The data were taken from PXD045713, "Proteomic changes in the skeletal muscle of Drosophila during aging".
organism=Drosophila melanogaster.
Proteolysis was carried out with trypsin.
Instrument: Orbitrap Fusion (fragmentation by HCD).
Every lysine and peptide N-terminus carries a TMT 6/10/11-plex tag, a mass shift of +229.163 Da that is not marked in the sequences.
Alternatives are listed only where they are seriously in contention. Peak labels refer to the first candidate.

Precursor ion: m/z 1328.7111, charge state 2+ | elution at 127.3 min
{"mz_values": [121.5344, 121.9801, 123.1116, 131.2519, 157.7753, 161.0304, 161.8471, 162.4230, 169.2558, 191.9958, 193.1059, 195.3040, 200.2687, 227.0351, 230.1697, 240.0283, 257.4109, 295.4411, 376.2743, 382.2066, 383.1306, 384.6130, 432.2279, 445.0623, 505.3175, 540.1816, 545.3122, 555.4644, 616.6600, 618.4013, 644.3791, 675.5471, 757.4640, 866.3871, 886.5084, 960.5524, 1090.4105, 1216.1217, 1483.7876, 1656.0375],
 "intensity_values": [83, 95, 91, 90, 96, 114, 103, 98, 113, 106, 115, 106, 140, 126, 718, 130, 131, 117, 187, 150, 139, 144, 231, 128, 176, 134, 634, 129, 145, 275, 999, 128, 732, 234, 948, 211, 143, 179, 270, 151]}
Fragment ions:
m/z 376.2743: y1 +K
m/z 505.3175: y2 +E
m/z 618.4013: y3 +I
m/z 960.5524: y7
m/z 1483.7876: y12
m/z 432.2279: b2 +DS
m/z 545.3122: b3 +I
m/z 644.3791: b4 +V
m/z 757.4640: b5 +L
m/z 886.5084: b6 +E
m/z 230.1697: whole tag
Match: DSIVLEWTPPVDDGGLDIEK
Confidence: high
Runners-up: nothing close
Mass error: +1.0 ppm
Backbone bonds with an ion: 10 of 19
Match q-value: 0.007
Protein match: Titin (sls, Q9I7U4)
Organism: Drosophila melanogaster
Precursor neutral mass: 2655.408 Da
Order not fixed by the main ion series: D1-S2, W7-T8, P9-D13, G14-D17